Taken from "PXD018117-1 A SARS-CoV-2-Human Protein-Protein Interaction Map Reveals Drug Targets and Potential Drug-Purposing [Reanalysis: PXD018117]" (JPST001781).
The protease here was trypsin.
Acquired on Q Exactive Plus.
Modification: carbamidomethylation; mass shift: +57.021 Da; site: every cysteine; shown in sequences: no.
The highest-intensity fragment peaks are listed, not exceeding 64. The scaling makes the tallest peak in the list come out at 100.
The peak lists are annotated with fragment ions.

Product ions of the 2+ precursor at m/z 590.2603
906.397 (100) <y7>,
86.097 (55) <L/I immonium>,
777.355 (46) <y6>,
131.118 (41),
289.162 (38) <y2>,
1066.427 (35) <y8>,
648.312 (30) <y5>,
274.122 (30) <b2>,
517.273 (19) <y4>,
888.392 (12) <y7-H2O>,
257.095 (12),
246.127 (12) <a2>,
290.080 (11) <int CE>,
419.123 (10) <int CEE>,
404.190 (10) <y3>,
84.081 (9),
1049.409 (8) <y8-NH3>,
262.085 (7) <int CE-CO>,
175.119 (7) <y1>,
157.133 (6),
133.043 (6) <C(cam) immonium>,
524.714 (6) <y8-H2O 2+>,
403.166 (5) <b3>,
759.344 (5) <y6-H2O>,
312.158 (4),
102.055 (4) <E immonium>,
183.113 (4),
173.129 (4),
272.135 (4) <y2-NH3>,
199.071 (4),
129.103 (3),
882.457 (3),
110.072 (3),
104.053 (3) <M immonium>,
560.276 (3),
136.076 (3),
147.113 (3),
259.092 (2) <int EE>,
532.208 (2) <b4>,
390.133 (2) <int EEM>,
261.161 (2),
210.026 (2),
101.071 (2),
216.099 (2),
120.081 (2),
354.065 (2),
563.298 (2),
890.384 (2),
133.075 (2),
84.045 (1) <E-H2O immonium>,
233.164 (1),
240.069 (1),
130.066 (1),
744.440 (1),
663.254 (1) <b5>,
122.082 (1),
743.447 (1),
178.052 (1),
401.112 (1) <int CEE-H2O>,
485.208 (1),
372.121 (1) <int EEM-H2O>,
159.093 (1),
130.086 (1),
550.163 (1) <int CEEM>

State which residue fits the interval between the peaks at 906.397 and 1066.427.
A residue mass of 160.031, that of cysteine (C) with carbamidomethylation, matches the observed gap of 160.030.

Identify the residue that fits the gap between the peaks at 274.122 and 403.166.
Delta = 129.044; match: glutamate (E) (residue mass 129.043).

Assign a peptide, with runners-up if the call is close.
LCEEMLDNR (0.99)

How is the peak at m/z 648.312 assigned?
Identity of m/z 648.312: y5 - the last 5 residues (MLDNR), charge 1+.

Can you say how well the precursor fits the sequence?
The m/z calculates to 590.2603, so the error is 0.0 ppm.

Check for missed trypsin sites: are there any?
No missed sites.